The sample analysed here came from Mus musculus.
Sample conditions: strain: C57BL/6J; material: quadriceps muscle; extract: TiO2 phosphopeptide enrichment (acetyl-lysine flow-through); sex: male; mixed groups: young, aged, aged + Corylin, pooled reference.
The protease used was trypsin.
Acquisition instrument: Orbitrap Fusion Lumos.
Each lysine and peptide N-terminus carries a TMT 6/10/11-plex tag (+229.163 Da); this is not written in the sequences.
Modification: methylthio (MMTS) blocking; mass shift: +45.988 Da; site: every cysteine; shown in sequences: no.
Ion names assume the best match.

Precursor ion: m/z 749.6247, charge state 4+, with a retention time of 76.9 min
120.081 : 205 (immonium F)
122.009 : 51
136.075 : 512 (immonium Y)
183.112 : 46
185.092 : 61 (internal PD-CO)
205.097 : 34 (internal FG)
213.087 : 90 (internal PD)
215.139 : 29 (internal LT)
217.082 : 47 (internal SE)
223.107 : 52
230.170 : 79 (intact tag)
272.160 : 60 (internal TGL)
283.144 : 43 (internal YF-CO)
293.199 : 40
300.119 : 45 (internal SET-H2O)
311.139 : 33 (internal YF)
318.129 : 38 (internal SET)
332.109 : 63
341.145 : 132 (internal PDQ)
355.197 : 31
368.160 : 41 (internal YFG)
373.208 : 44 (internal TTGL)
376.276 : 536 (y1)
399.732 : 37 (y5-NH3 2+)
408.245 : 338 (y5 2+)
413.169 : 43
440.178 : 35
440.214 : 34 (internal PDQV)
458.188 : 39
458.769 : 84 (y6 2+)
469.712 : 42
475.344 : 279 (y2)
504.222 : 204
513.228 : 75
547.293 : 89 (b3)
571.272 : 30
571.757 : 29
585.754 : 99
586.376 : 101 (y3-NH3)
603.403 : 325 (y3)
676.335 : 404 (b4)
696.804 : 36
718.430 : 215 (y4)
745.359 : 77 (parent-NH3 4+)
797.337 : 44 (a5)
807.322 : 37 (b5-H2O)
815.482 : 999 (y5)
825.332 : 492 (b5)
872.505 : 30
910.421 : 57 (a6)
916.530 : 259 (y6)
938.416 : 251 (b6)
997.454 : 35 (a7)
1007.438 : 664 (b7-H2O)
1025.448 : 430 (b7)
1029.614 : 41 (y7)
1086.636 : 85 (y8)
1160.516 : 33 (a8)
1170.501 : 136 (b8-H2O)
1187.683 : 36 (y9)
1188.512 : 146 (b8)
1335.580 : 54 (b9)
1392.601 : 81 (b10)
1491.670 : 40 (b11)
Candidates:
1) STEECLSYFGVSETTGLTPDQVK (near certain)
Modifications: only the fixed ones | Error: +3.0 ppm | Intensity explained: 89% | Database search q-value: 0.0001 | Taxon: Mus musculus